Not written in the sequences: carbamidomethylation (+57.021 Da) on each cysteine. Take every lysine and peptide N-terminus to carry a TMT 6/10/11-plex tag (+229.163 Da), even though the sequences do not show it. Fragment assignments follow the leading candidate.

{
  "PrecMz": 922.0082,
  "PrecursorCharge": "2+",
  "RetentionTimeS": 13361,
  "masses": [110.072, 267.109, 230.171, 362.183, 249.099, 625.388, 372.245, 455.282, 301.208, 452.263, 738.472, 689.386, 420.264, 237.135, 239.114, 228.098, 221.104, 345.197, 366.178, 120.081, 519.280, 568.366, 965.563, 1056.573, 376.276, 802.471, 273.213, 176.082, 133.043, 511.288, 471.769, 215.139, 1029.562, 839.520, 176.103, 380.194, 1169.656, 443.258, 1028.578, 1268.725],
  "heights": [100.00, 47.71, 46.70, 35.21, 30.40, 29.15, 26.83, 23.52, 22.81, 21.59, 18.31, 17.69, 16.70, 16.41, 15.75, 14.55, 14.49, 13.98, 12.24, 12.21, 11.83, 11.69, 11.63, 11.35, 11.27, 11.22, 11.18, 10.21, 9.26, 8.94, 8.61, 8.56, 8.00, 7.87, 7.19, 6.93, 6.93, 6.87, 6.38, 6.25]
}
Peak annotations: 511.29 y4; 301.21 b1 +A; 372.25 b2 +A; 519.28 b3 +M(ox); 689.39 b5 +LG; 802.47 b6 +I; 455.28 b3-CH4SO; 568.37 b4-CH4SO; 625.39 b5-CH4SO; 738.47 b6-CH4SO; 839.52 b7-CH4SO; 1056.57 b9-CH4SO; 1169.66 b10-CH4SO; 1268.73 b11-CH4SO; 273.21 a1; 362.18 internal HEI-H2O; 366.18 internal VHE; 380.19 internal HEI; 110.07 immonium H; 133.04 immonium C(cam); 230.17 cleaved tag
Likeliest peptide: AAM(ox)LGITGCLVHEIL [35%] / AAM(ox)LGITGCLVHELL [35%]
Precursor neutral mass: 1842.002 Da

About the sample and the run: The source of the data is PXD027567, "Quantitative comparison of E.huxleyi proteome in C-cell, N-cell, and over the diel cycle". Sample organism: Emiliania huxleyi. The proteins underwent trypsin digestion. Instrument: Q Exactive HF, HCD.